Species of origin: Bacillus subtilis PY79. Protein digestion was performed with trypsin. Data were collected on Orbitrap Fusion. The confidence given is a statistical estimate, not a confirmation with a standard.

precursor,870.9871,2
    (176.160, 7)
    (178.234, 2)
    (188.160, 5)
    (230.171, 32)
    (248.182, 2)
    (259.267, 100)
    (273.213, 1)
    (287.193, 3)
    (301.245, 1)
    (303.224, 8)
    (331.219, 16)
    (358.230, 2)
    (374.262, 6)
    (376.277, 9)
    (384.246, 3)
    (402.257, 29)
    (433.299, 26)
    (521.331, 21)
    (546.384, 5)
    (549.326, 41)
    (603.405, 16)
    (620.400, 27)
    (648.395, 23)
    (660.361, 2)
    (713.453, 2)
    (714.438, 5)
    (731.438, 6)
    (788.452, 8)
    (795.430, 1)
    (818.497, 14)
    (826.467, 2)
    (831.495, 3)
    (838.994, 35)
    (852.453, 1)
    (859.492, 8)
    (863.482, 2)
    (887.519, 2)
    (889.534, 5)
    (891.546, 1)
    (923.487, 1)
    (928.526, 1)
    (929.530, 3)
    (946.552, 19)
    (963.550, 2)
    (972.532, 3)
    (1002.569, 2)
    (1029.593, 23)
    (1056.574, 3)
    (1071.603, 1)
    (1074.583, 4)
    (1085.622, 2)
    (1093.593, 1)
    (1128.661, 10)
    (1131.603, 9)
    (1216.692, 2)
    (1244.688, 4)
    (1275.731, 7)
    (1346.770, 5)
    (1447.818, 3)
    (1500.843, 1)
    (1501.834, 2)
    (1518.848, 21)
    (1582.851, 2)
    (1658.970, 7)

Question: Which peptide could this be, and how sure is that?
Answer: [TMT6plex]-TAFVM[Oxidation]GASQGIGK[TMT6plex]
Match probability: 99%

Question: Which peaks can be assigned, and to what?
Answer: 230.171 = intact tag | 303.224 = a1 | 331.219 = b1 | 374.262 = a2 | 376.277 = y1 | 384.246 = b2-H2O | 402.257 = b2 | 433.299 = y2 | 521.331 = a3 | 546.384 = y3 | 549.326 = b3 | 603.405 = y4 | 620.400 = a4 | 648.395 = b4 | 714.438 = y5-NH3 | 788.452 = b6-CH4SO | 795.430 = b5 | 818.497 = y6 | 838.994 = prec-CH4SO++ | 852.453 = b6 | 859.492 = b7-CH4SO | 889.534 = y7 | 923.487 = b7 | 929.530 = y8-NH3 | 946.552 = y8 | 1029.593 = y9-CH4SO | 1074.583 = b9-CH4SO | 1093.593 = y9 | 1128.661 = y10-CH4SO | 1131.603 = b10-CH4SO | 1244.688 = b11-CH4SO | 1275.731 = y11-CH4SO | 1346.770 = y12-CH4SO

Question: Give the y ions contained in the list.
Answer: y1, y2, y3, y4, y6, y7, y8 and y9.